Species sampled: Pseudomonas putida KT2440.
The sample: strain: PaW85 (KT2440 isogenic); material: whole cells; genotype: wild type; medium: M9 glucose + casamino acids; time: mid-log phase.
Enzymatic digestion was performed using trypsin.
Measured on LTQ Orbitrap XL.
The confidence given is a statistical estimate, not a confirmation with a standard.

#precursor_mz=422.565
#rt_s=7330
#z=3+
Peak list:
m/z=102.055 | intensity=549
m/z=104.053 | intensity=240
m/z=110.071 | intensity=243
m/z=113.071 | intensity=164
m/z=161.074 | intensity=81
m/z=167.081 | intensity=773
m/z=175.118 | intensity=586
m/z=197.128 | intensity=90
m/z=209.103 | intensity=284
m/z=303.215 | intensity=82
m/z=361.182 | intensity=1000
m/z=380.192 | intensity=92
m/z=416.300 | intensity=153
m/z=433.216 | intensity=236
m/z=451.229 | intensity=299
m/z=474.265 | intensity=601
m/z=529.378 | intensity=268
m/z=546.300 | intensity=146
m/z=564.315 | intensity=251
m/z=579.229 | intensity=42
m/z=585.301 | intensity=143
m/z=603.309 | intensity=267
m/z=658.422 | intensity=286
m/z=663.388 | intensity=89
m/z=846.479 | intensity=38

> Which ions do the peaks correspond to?
y1 +R 175.118; y3 +GE 361.182; y4 +L 474.265; y5 +E 603.309; b3 +ELH 380.192; b4 +A 451.229; b5 +L 564.315; b6 +V 663.388; y5-H2O 585.301; b4-H2O 433.216; a1 102.055; internal HA 209.103; imm(H) 110.071

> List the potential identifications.
* ELHALVELGER: 0.99
Likely co-fragmented peptide: EMAHQELGMELLKR, charge 4, m/z 421.97; its peaks: y2 303.215; y3 416.300; y4 529.378; y5 658.422; y7 846.479